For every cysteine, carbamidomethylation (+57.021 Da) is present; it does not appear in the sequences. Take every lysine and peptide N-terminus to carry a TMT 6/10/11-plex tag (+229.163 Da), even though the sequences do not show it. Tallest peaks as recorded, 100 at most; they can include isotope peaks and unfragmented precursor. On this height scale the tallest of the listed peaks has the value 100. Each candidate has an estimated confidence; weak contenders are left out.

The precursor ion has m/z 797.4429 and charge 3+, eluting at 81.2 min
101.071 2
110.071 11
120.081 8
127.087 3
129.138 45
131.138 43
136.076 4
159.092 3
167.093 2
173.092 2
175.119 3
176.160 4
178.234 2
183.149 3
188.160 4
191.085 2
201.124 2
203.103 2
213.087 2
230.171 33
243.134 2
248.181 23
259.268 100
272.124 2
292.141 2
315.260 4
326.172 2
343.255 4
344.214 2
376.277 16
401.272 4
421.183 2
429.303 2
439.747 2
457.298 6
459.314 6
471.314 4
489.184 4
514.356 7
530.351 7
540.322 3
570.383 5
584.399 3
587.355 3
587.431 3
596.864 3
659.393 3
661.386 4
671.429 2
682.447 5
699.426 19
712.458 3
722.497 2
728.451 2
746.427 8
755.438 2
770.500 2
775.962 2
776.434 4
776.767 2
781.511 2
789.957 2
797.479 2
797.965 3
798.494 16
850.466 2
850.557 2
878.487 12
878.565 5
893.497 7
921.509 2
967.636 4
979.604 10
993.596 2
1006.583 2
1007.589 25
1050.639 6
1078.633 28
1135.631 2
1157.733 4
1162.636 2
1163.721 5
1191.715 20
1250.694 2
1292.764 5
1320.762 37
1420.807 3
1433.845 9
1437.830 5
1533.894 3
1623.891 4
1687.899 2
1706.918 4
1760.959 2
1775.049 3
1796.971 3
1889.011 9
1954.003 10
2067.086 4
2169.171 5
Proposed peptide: KYQEALELFSEAM[Oxidation]K (0.99)
Modifications: oxidation on M13; Formula: C100[13C]12H179N20[15N]3O31S; Calculated monoisotopic mass: 2389.3172 Da; Precursor mass error: -4.3 ppm; Explained intensity: 47%; Cleavages seen: 8 of 13
Peak identities: 101.071 immonium Q, 120.081 immonium F, 129.138 tag reporter, 131.138 tag reporter, 136.076 immonium Y, 230.171 tag ion, 376.277 y1, 459.314 y2-CH4SO, 530.351 y3-CH4SO, 587.355 b6-H2O++, 587.431 b1, 659.393 y4-CH4SO, 722.497 a2, 746.427 y5-CH4SO, 850.557 a3, 893.497 y6-CH4SO, 979.604 a4, 1006.583 y7-CH4SO, 1007.589 b4, 1050.639 a5, 1078.633 b5, 1163.721 a6, 1191.715 b6, 1292.764 a7, 1320.762 b7, 1433.845 b8, 1796.971 b11

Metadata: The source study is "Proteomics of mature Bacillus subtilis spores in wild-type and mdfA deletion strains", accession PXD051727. Species of origin: Bacillus subtilis PY79. Conditions of this sample: strain: PY79; material: mature spores; extract: high pH reversed-phase peptide fraction; fraction: 5. The digesting enzyme was trypsin. MS instrument: Orbitrap Fusion.